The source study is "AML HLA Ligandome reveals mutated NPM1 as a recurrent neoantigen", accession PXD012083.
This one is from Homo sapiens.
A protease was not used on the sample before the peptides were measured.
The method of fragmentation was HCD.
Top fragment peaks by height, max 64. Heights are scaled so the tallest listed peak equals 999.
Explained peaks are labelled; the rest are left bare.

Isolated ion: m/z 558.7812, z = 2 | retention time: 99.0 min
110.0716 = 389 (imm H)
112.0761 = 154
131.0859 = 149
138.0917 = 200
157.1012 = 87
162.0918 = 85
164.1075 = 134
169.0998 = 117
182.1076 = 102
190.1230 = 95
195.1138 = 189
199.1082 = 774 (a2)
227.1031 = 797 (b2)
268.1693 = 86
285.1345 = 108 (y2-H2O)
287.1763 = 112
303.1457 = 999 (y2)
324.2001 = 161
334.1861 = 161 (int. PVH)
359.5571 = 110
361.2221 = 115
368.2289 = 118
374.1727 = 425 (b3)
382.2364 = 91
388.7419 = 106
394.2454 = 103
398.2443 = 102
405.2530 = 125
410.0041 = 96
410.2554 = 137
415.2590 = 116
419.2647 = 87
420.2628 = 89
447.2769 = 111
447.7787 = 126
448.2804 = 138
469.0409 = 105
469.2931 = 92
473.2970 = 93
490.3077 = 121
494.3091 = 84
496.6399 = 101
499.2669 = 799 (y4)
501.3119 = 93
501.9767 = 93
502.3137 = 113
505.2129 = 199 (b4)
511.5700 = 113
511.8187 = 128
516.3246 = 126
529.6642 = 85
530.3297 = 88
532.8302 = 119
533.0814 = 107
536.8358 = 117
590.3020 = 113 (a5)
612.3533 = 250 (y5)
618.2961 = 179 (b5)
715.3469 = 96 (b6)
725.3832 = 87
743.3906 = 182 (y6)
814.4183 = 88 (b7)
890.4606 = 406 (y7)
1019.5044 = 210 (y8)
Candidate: PEFMLPVHF
Confidence: 99%
Could also be: none close
Modifications: none; Elemental formula: C55H77N11O12S; Calculated monoisotopic mass: 1115.5474 Da; Explained intensity: 54%; Cleavages seen: 7 of 8; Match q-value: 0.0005; From protein: Glycogen phosphorylase, liver form (PYGL, P06737); Neutral mass: 1115.548 Da; Residues whose order the peaks leave open: H8-F9